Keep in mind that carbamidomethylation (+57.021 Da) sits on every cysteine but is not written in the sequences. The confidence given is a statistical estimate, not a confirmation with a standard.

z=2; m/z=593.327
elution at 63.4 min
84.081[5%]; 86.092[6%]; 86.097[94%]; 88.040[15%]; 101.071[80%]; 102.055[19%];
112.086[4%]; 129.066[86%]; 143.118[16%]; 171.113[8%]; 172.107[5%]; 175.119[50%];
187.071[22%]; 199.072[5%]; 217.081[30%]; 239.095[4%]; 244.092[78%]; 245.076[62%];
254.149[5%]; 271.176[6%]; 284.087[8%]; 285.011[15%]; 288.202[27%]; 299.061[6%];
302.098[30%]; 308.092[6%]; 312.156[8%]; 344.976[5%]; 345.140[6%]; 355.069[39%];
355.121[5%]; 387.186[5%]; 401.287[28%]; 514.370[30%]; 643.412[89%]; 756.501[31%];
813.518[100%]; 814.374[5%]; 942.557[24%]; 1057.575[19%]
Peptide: GADEGIELLIR (0.99)
Modified residues: none; Formula: C51H88N14O18; Theoretical neutral mass: 1184.6401 Da; Protein match: Histidinol-phosphate aminotransferase (hisC, Q9S5G6); Species: Escherichia coli; Neutral mass: 1184.639 Da; Order not shown by the fragments: G1-A2
Marked peaks:
84.081[5%] unknown; 86.092[6%] unknown; 86.097[94%] imm L/I; 88.040[15%] imm D; 101.071[80%] a2; 102.055[19%] imm E;
112.086[4%] imm R-NH3; 129.066[86%] b2; 143.118[16%] GI-CO internal; 171.113[8%] GI internal; 172.107[5%] unknown; 175.119[50%] y1;
187.071[22%] AD internal; 199.072[5%] unknown; 217.081[30%] DE-CO internal; 239.095[4%] unknown; 244.092[78%] b3; 245.076[62%] DE internal;
254.149[5%] unknown; 271.176[6%] y2-NH3; 284.087[8%] DEG-H2O internal; 285.011[15%] unknown; 288.202[27%] y2; 299.061[6%] unknown;
302.098[30%] DEG internal; 308.092[6%] unknown; 312.156[8%] unknown; 344.976[5%] unknown; 345.140[6%] unknown; 355.069[39%] unknown;
355.121[5%] b4-H2O; 387.186[5%] unknown; 401.287[28%] y3; 514.370[30%] y4; 643.412[89%] y5; 756.501[31%] y6;
813.518[100%] y7; 814.374[5%] unknown; 942.557[24%] y8; 1057.575[19%] unknown

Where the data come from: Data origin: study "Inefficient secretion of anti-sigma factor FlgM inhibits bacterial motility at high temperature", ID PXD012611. Material from Escherichia coli was analysed. Protease used: trypsin. The instrument was Q Exactive.